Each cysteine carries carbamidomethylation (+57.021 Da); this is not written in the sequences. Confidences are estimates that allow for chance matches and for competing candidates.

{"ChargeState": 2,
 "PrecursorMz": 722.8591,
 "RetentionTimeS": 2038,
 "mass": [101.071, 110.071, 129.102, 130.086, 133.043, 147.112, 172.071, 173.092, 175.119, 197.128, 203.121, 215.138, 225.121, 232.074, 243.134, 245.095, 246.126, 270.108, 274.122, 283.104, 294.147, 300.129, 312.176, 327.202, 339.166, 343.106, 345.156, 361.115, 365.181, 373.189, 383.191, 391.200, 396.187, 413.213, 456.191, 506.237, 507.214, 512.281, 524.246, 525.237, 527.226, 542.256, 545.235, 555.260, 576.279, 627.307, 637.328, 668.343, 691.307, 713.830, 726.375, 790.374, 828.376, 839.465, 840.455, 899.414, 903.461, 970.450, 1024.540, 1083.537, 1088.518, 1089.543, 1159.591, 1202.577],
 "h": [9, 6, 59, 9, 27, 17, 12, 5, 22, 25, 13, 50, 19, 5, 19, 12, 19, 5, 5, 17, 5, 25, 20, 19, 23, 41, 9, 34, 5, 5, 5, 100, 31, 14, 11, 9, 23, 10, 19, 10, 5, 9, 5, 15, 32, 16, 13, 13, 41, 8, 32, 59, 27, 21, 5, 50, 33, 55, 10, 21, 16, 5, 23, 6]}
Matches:
1) ELNGQIVDGQPM(ox)K: firm
Chemical formula: C60H101N17O22S | Calculated mass: 1443.7028 Da | Precursor mass error: +0.6 ppm | Matched intensity: 55% | Cleavages seen: 8 of 12 | Precursor neutral mass: 1443.704 Da | Order not shown by the fragments: E1-L2, N3-Q5, G9-Q10
Peak assignments: imm. Q 101.071 | y1-18 129.102 | y1-17 130.086 | y1 147.112 | a2 215.138 | b2-18 225.121 | b2 243.134 | y2 294.147 | internal NGQ 300.129 | y3-64 327.202 | b3-18 339.166 | y3-18 373.189 | y3 391.200 | b4-18 396.187 | internal LNGQ 413.213 | y5-64 512.281 | b5-18 524.246 | b5 542.256 | y5 576.279 | y6-64 627.307 | b6-18 637.328 | y6 691.307 | y7-64 726.375 | y7 790.374 | y8-64 839.465 | y8 903.461 | y10-64 1024.540 | y11 1202.577
Another precursor seems to contribute: EACLAACLNEHR/2 at m/z 722.33, with y1 175.119 | y2 312.176 | b3 361.115 | b5 545.235 | y4 555.260 | y5 668.343 | y6 828.376 | y7 899.414 | y8 970.450 | y9 1083.537

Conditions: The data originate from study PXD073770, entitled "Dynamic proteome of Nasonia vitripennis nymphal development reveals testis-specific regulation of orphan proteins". Source species: Nasonia vitripennis. Proteins were digested with trypsin. The mass spectrometer was Q Exactive HF.